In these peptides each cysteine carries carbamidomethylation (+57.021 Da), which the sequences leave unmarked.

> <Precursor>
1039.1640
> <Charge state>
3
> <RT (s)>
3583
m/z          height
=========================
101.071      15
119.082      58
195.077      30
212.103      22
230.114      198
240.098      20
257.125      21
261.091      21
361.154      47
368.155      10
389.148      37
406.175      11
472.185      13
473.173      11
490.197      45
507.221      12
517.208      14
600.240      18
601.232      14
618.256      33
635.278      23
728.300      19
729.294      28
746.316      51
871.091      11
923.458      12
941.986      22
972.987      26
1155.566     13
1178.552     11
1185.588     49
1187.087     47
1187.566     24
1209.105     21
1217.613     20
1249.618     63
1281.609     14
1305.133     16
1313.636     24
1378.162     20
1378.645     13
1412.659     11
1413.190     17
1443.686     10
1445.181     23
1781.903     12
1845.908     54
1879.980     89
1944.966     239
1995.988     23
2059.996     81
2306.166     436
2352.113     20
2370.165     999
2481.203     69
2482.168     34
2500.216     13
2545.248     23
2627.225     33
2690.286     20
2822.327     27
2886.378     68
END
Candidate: TQMEQQPNVDVRPQLAQCQM[Oxidation]ELTQAR (90%)
Monoisotopic mass: 3114.4645 Da | Mass error: +1.8 ppm | Intensity explained: 81% | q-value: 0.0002 | Order not shown by the fragments: T1-Q2, P7-V9, R12-R26
Fragment assignments: 1845.908: y15, 923.458: y15(2+), 1944.966: y16, 972.987: y16(2+), 2059.996: y17, 2370.165: y20, 1185.588: y20(2+), 1249.618: y21(2+), 1313.636: y22(2+), 1378.162: y23(2+), 2886.378: y24, 1443.686: y24(2+), 230.114: b2, 361.154: b3, 490.197: b4, 618.256: b5, 746.316: b6, 1781.903: y15-CH4SO, 2306.166: y20-CH4SO, 2481.203: y21-NH3, 1217.613: y21-CH4SO(2+), 1305.133: y22-NH3(2+), 212.103: b2-H2O, 472.185: b4-H2O, 473.173: b4-NH3, 600.240: b5-H2O, 601.232: b5-NH3, 728.300: b6-H2O, 729.294: b6-NH3, 257.125: internal-QQ, 261.091: internal-ME, 389.148: internal-QME, 517.208: internal-QMEQ, 101.071: immonium Q

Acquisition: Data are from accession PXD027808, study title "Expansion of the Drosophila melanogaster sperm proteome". Material from Drosophila melanogaster was analysed. The sample: strain: w1118; material: sperm from seminal vesicles; time: 7 days old; medium: cornmeal medium. The peptides result from digestion with trypsin. Acquired on Q Exactive.